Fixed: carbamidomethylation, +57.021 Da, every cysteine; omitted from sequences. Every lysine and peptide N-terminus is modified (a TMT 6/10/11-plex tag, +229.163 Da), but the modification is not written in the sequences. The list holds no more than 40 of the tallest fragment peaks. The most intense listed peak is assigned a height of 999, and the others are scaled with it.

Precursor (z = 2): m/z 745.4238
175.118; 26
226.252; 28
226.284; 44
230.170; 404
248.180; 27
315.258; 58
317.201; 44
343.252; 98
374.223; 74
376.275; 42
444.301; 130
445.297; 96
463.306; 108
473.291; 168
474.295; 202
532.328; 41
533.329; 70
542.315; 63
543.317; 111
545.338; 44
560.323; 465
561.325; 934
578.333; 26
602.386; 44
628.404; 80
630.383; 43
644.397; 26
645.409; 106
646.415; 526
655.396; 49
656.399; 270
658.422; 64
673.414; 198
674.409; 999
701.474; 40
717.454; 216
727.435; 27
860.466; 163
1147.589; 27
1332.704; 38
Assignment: LTWPNADSK
Certainty: almost certain
PTMs: only the fixed ones; Chemical formula: C62[13C]8H110N14[15N]2O19; Theoretical neutral mass: 1488.8342 Da; Explained intensity: 28%; Bonds covered: 7 of 8; Protein match: Sodium-dependent phosphate transporter 1 (SLC20A1, Q8WUM9); Position in protein: 448-456; Neutral mass: 1488.833 Da; Order not shown by the fragments: N5-A6
Annotation: 376.28: y1; 463.31: y2; 578.33: y3; 860.47: y6; 1147.59: y8; 343.25: b1; 444.30: b2; 630.38: b3; 727.44: b4; 445.30: y2-H2O; 560.32: y3-H2O; 315.26: a1; 602.39: a3; 230.17: intact tag

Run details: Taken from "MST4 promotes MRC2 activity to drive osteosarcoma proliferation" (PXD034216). Organism: Homo sapiens. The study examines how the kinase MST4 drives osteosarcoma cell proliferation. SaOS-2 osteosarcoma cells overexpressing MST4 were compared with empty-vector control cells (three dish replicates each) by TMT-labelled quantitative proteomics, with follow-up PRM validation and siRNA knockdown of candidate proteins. The sample: strain: SaOS-2; material: osteosarcoma cells; tmt mix: MST4 overexpression and empty vector control, three replicates each. The enzyme used for digestion was trypsin. Setup: Orbitrap Fusion, HCD.